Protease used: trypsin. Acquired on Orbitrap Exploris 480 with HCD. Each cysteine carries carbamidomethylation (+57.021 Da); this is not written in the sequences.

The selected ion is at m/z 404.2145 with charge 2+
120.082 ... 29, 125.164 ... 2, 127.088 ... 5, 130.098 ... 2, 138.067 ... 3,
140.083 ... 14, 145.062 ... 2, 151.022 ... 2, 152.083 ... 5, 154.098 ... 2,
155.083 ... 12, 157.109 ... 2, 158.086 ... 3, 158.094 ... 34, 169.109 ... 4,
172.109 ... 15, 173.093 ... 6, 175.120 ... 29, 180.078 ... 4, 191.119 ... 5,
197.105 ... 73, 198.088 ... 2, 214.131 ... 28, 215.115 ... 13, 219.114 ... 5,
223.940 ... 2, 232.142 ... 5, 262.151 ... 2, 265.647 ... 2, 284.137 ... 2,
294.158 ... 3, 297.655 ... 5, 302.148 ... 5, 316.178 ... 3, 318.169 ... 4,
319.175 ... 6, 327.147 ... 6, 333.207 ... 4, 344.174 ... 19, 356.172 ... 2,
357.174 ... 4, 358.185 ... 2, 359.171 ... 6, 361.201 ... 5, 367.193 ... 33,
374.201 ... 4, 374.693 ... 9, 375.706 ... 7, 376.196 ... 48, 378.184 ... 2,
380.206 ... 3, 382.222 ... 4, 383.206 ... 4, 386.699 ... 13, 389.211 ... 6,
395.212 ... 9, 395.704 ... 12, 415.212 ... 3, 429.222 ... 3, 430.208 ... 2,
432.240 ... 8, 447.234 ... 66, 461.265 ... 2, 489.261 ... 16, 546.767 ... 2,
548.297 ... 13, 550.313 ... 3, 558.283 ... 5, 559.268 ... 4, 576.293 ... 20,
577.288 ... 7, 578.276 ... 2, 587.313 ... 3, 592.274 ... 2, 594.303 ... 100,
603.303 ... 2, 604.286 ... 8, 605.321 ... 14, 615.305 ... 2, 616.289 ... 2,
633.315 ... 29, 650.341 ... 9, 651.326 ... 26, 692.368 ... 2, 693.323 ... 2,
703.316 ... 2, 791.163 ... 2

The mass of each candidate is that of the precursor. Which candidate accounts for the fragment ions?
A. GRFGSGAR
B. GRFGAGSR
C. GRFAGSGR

Answer: C
For the b and y ions, the match counts are 8 for A, 11 for B and 14 for C.

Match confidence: very strong
Annotation: 120.08 immonium F, 145.06 GS internal, 157.11 y1-H2O, 158.09 y1-NH3, 175.12 y1, 191.12 FA-CO internal, 197.11 b2-NH3, 214.13 b2, 215.12 y2-NH3, 219.11 FA internal, 232.14 y2, 297.66 y6(2+), 302.15 y3-NH3, 319.18 y3, 333.21 a3, 344.17 b3-NH3, 358.19 y4-H2O, 359.17 y4-NH3, 361.20 b3, 367.19 y7-NH3(2+), 375.71 y7(2+), 376.20 y4, 395.21 precursor-H2O(2+), 395.70 precursor-NH3(2+), 415.21 b4-NH3, 429.22 y5-H2O, 430.21 y5-NH3, 432.24 b4, 447.23 y5, 461.27 a5, 489.26 b5, 548.30 a6, 558.28 b6-H2O, 559.27 b6-NH3, 576.29 b6, 594.30 y6, 605.32 a7, 615.31 b7-H2O, 616.29 b7-NH3, 633.32 b7